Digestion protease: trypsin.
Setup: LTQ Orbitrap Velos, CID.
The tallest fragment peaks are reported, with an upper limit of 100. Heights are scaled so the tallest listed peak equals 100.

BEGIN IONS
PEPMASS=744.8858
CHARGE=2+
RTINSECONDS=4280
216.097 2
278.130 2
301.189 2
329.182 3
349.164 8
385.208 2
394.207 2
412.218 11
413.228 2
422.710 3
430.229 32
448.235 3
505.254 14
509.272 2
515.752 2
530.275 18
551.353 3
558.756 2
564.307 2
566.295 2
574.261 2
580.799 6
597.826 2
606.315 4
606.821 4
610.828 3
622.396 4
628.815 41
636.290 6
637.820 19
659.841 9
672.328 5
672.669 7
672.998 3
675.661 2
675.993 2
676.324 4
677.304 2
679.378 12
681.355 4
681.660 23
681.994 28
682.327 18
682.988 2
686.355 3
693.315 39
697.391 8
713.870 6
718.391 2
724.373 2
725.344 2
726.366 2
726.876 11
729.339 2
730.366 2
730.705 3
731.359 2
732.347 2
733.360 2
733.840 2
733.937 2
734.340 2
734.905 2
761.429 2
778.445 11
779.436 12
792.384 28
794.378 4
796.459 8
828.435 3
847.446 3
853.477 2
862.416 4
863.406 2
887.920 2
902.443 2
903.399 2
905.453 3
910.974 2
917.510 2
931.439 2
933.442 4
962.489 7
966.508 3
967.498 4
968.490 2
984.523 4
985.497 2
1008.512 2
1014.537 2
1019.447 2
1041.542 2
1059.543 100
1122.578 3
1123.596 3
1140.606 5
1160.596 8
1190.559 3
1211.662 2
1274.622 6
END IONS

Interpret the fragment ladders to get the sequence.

The neutral mass is 1487.757 Da for the 2+ precursor at m/z 744.8858.

y series | from C-terminus | start H2O + H+ (19.018):
y2 278.130: +259.112 = a gap (could be C + R, or M + Q, in either order)
y3 349.164: +71.034 = A
y4 448.235: +99.071 = V
y5 505.254: +57.019 = G
y6 636.290: +131.036 = M
y7 693.315: +57.025 = G
y8 792.384: +99.069 = V
y9 905.453: +113.069 = L/I
y10 962.489: +57.036 = G
y11 1059.543: +97.054 = P
y12 1160.596: +101.053 = T
y13 1274.622: +114.026 = N
Taking the last y ion from MH+ leaves 214.14 = a gap (could be L/I + T, in either order)

The b series is read from the N-terminus and starts from a proton (1.007):
b(n) 329.182: +328.175 = a gap, left open
b(n) 430.229: +101.047 = T
b(n) 697.391: +267.162 = a gap, left open
b(n) 796.459: +99.068 = V
b(n) 853.477: +57.018 = G
b(n) 984.523: +131.046 = M
b(n) 1041.542: +57.019 = G
b(n) 1140.606: +99.064 = V
b(n) 1211.662: +71.056 = A
From the last b ion to the whole peptide (MH+, less water): 259.09 = a gap (could be C + R, or M + Q, in either order)

From these steps alone: [214.14 Da]NTPGLVGMGVA[259.112 Da]. Any L could be I.

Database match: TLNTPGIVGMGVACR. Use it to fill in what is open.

- TL: calculated 214.132, observed 214.14
- CR: calculated 259.110, observed 259.112
Peptide mass: 1487.759 Da (calculated).

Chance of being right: 99%
Peak labels: y11 (1059.543) | y13-H2O 2+ (628.815) | y7 (693.315) | b4 (430.229) | y8 (792.384) | y13 2+ (637.820) | y11 2+ (530.275) | y5 (505.254) | b8-NH3 (779.436) | b7-H2O (679.378) | b8-H2O (778.445) | b4-H2O (412.218) | b8 (796.459) | b7 (697.391) | y12 (1160.596) | y3 (349.164) | y10 (962.489) | y12 2+ (580.799) | y13 (1274.622) | y6 (636.290) | b12 (1140.606) | b10-NH3 (967.498) | b10 (984.523) | b3 (329.182) | b12-NH3 (1123.596) | b10-H2O (966.508) | y4 (448.235) | b12-H2O (1122.578) | y9 (905.453) | b11 (1041.542) | internal NT (216.097) | b13 (1211.662) | b9 (853.477) | b6-H2O (566.295) | b5-H2O (509.272) | y2 (278.130) | a3 (301.189)